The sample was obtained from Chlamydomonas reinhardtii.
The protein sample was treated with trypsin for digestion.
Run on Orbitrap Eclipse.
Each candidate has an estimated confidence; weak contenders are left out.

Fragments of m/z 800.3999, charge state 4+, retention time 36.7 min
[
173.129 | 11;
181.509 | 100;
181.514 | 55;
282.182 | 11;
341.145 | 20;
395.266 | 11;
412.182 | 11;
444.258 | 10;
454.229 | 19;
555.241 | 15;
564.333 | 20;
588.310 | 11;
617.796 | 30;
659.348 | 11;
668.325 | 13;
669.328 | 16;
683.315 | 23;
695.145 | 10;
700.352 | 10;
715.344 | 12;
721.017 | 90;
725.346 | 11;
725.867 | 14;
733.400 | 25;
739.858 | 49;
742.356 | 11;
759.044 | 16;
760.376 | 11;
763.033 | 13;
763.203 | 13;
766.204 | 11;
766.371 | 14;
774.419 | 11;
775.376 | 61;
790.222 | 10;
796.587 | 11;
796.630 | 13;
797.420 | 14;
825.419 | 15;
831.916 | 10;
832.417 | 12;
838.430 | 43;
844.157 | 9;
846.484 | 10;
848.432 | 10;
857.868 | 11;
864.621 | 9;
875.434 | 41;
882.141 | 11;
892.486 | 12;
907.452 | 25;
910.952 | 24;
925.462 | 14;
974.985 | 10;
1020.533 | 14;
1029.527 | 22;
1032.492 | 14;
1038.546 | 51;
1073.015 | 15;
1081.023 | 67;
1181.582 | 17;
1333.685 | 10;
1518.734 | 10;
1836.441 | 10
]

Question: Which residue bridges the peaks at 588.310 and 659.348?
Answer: A difference of 71.038 is observed; it matches alanine (A), residue mass 71.037.

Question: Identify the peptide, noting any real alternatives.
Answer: [-17.0265]-QKGEELGISLPDQASLALMADKNM[+15.9949]ANAGAAGK
Conf.: high

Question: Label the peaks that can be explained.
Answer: 721.017 = y22(3+), 1081.023 = y22(2+), 775.376 = y16(2+), 1038.546 = b10, 739.858 = y15(2+), 838.430 = b8, 875.434 = y18(2+), 617.796 = y13(2+), 907.452 = b9-18, 910.952 = y19(2+), 683.315 = y14(2+), 341.145 = int(PDQ), 454.229 = b9-18(2+), 825.419 = b16(2+), 555.241 = b5, 1032.492 = y21(2+), 1020.533 = b10-18, 766.371 = y16-18(2+), 925.462 = b9, 668.325 = b6, 832.417 = y17(2+) 13C, 725.346 = b7, 412.182 = int(PDQA), 659.348 = y8, 588.310 = y7, 831.916 = y17(2+), 1518.734 = b15-18, 974.985 = y20(2+)

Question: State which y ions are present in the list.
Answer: y7, y8, y13, y14, y15, y16, y17, y18, y19, y20, y21 and y22.

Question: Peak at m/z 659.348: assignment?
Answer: m/z 659.348 is labelled y8, which refers to the last 8 residues (ANAGAAGK), charge 1+.

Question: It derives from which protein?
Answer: non-specific serine/threonine protein kinase (CHLRE_05g232750v5, Q6UPR2), residues 263 to 294.

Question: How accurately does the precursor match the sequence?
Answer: The error is +0.3 ppm relative to the theoretical m/z of 800.3997.